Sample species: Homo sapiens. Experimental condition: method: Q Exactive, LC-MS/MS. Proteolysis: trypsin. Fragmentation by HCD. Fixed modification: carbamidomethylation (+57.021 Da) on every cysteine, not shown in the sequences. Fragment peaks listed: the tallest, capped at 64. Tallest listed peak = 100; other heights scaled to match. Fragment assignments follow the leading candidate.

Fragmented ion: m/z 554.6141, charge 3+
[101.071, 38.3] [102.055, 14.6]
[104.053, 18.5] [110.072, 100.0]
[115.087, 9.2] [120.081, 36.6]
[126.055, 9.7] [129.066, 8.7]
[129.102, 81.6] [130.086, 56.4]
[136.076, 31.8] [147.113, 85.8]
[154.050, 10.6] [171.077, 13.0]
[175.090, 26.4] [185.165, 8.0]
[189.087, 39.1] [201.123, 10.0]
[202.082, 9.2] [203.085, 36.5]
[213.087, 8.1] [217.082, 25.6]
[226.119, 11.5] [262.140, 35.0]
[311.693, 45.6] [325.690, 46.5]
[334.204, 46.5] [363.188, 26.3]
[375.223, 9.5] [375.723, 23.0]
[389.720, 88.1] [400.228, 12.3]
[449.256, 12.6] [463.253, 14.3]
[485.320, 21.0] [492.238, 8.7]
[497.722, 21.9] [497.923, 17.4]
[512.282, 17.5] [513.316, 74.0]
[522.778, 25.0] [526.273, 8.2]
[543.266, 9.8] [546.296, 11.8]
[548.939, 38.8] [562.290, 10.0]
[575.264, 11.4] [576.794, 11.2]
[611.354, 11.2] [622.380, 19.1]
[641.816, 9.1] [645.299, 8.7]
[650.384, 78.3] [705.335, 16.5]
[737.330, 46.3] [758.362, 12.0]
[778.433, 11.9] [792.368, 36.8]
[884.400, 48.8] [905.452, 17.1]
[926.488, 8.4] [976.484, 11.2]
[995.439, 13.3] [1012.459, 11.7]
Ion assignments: 147.113 (y1 +K), 262.140 (y2 +N(deam)), 363.188 (y3 +T), 737.330 (y7), 884.400 (y8 +F), 1012.459 (y9 +Q), 575.264 (y10(2+) +H), 400.228 (b4), 513.316 (b5 +L), 325.690 (b6(2+) +H), 778.433 (b7 +Q), 389.720 (b7(2+)), 463.253 (b8(2+) +F), 758.362 (b14(2+)), 129.102 (y1-H2O), 130.086 (y1-NH3), 995.439 (y9-NH3), 497.722 (y9-H2O(2+)), 526.273 (b10-H2O(2+)), 576.794 (b11-H2O(2+)), 641.816 (b12-NH3(2+)), 485.320 (a5), 548.939 (precursor-NH3(3+)), 189.087 (internal TN(deam)-CO), 217.082 (internal TN(deam)), 101.071 (imm. Q), 102.055 (imm. E), 110.072 (imm. H), 120.081 (imm. F)
Candidates, best first: {"SRGVLHQFSGTETN(deam)K": "99%"}
Molecular formula: C70H112N22O25
Share of listed intensity explained: 61%
Protein: Adenylate kinase 4, mitochondrial (AK4, P27144)
Location: 187-201
Taxon: Homo sapiens
Observed mass: 1660.820 Da
Stretches of unproven order: S1-V4, S9-E12